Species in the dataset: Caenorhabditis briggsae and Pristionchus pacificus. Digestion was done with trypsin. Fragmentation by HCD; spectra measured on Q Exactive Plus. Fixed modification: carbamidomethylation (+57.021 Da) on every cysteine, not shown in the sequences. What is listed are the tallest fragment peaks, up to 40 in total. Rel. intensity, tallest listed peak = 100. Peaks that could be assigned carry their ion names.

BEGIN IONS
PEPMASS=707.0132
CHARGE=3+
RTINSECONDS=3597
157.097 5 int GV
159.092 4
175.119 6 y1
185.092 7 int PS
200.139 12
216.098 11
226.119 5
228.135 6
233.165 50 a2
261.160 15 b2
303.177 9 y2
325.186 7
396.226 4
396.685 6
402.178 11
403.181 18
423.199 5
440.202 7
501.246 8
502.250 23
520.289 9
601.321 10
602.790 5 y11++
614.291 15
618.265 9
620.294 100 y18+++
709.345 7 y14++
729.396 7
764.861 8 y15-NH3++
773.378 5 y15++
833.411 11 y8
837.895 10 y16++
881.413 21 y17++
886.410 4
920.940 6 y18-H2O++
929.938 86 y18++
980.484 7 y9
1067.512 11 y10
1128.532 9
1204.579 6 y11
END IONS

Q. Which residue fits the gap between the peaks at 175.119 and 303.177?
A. The separation is 128.058, consistent with glutamine (Q) at residue mass 128.059.

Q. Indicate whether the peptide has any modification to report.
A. No, none to report.

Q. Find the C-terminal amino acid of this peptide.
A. It is arginine (R).

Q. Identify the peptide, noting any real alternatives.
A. FLPSEQGGVHSFGGSTVEQR [99%]